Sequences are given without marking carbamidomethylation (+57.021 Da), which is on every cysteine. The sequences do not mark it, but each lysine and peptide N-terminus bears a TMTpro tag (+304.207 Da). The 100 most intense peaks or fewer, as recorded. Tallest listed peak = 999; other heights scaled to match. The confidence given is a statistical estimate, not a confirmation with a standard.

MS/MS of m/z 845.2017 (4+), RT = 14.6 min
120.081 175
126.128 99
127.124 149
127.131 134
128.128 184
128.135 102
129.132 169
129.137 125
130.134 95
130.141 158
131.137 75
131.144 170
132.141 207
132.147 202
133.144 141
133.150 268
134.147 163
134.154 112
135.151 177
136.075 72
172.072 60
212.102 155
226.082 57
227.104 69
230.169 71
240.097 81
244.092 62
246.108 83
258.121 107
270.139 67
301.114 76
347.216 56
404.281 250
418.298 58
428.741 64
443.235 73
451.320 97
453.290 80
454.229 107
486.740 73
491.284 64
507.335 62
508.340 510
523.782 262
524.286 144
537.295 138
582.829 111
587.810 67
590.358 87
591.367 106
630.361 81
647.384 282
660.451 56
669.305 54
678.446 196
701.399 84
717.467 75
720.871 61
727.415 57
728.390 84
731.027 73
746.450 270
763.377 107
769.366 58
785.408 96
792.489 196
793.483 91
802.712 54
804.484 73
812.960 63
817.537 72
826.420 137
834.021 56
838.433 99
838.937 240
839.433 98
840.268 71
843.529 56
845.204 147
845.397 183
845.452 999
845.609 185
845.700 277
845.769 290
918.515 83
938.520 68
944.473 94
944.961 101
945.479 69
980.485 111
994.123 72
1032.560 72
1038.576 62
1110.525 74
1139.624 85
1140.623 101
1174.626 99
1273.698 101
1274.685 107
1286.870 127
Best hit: VWGVGNEAGVGPGLGEWAVVTGSTDGIGK
Reliability: 90%
Molecular formula: C139[13C]14H239N35[15N]4O46
Monoisotopic mass: 3376.7913 Da
Backbone bonds with an ion: 12 of 28
Protein match: Very-long-chain 3-oxoacyl-CoA reductase (HSD17B12, Q53GQ0)
Position in protein: 36-64
Residues the ladder does not order: G5-G9, G11-V20, S23-D25, G26-I27
Peak annotations: 508.340 y2, 647.384 b3, 746.450 b4, 133.150 tag reporter, 404.281 b1, 132.141 tag reporter, 132.147 tag reporter, 678.446 y4, 128.128 tag reporter, 135.151 tag reporter, 131.144 tag reporter, 129.132 tag reporter, 134.147 tag reporter, 130.141 tag reporter, 212.102 GPG internal, 127.124 tag reporter, 845.204 p⁴⁺, 133.144 tag reporter, 127.131 tag reporter, 129.137 tag reporter, 134.154 tag reporter, 454.229 PGLGE internal, 128.135 tag reporter, 1273.698 b10, 1140.623 y9 13C, 126.128 tag reporter, 1174.626 b9, 451.320 y1, 130.134 tag reporter, 590.358 b2, 1139.624 y9, 246.108 TGS internal, 301.114 GNE internal, 131.137 tag reporter, 938.520 y16-H2O²⁺, 491.284 y7²⁺, 1038.576 y8

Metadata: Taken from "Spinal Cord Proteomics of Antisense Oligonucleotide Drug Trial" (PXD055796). Sample from Homo sapiens. The sample: run type: fraction series; material: spinal cord tissue; extract: high-pH reversed-phase peptide fraction; fraction: 06. Proteins were proteolysed with trypsin. Peptides were fragmented with HCD and the spectra were recorded on Orbitrap Astral.